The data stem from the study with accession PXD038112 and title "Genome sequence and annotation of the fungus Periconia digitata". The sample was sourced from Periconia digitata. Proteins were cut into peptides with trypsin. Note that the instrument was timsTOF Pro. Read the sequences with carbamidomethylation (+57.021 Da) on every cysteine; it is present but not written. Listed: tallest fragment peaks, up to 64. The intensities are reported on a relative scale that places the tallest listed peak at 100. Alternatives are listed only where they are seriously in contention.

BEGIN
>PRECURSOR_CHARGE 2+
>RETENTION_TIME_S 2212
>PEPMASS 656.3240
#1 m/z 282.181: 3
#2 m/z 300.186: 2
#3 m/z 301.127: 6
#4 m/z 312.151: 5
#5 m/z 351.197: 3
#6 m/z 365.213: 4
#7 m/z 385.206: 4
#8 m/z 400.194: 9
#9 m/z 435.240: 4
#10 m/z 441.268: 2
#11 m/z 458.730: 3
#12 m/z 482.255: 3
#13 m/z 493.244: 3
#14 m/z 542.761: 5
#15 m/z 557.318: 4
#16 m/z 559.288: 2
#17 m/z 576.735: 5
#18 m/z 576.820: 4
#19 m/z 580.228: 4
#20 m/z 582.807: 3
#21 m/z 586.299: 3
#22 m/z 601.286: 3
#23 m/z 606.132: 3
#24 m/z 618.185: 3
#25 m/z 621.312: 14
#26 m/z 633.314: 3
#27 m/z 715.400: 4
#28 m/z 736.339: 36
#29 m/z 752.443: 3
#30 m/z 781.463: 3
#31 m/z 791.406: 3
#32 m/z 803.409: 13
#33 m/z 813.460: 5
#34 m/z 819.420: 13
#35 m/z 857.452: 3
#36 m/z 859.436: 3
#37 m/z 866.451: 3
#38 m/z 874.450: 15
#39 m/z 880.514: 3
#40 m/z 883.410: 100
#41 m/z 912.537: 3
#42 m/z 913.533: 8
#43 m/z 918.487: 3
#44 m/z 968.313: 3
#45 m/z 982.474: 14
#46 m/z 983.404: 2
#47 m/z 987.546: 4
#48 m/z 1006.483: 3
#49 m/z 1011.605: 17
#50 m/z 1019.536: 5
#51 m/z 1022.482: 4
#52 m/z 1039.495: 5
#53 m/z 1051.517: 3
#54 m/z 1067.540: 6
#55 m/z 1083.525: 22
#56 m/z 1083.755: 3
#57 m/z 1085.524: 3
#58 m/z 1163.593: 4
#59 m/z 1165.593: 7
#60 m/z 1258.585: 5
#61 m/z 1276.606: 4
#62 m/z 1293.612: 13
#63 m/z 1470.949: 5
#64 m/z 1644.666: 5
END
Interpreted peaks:
435.240: y3 +M[+15.9949]LR
621.312: y4 +W
736.339: y5 +D
883.410: y6 +F
982.474: y7 +V
1083.525: y8 +T
557.318: y4-64
312.151: b3-18
Matches: {"EVTVFDWM[+15.9949]LR": "very high, 99%"}
Modifications: oxidation on M8; Elemental formula: C60H90N14O17S; Cleavages seen: 6 of 9; Protein: Uncharacterized protein (PDIGIT_LOCUS8243, A0A9W4XRS5); Position in protein: 127-136; Observed mass: 1310.633 Da